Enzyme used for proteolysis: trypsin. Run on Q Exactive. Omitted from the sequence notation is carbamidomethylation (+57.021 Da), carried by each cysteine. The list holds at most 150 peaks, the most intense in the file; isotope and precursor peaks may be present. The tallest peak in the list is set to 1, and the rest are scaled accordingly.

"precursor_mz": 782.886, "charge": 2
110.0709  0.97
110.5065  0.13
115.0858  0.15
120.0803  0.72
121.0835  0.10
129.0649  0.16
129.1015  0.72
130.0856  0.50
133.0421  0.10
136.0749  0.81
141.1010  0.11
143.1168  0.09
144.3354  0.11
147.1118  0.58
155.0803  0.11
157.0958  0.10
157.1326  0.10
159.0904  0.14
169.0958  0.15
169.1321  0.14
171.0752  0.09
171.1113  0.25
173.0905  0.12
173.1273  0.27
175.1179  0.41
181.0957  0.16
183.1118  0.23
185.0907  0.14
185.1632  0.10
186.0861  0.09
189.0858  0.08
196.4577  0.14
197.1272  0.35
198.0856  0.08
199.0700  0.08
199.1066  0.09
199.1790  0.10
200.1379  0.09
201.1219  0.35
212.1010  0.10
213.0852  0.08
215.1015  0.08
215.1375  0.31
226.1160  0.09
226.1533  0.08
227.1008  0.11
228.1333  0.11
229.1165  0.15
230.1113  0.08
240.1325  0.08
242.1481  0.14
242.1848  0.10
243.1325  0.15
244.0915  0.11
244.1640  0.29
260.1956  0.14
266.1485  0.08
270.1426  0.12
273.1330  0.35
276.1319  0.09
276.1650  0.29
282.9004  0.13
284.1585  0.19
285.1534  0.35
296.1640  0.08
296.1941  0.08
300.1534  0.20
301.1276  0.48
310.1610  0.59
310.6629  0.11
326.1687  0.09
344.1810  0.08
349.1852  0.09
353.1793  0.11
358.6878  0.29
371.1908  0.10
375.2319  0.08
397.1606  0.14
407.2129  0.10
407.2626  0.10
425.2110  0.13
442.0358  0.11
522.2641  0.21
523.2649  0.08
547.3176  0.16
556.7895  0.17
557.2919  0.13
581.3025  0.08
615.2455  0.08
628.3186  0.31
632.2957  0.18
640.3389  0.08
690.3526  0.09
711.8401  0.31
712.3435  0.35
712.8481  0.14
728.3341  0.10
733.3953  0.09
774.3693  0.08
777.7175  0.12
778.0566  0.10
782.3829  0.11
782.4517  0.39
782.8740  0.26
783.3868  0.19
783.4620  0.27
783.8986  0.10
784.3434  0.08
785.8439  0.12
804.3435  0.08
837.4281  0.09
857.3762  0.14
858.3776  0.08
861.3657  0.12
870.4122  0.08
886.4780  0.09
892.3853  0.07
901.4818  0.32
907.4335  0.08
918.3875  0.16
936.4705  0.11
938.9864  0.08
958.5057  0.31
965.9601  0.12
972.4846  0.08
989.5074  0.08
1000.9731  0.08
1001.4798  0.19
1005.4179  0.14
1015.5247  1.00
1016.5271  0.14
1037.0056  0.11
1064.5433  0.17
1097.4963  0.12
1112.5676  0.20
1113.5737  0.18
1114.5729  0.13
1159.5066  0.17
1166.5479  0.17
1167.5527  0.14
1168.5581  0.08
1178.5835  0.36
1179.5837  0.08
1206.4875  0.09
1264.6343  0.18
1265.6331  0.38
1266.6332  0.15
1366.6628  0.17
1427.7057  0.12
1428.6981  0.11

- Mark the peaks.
  110.0709,imm(H)
120.0803,imm(F)
121.0835,imm(F) M+1
129.1015,y1-H2O
130.0856,y1-NH3
136.0749,imm(Y)
147.1118,y1
242.1848,y2-H2O
260.1956,y2
273.1330,a2
301.1276,b2
397.1606,b3-H2O
407.2626,y3
615.2455,b5
728.3341,b6
774.3693,precursor-NH3++
837.4281,y7
857.3762,b7
858.3776,b7 M+1
1264.6343,y11
1427.7057,y12
1428.6981,y12 M+1

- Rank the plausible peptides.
  HYNAELESVDFIK
Confidence in the match: 0.99

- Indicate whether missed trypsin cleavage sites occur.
  No site was missed.

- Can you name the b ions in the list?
  b2, b5, b6 and b7.

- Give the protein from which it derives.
  Leukocyte elastase inhibitor (LOC115569725, A0A671Z3M0), residues 115 to 127.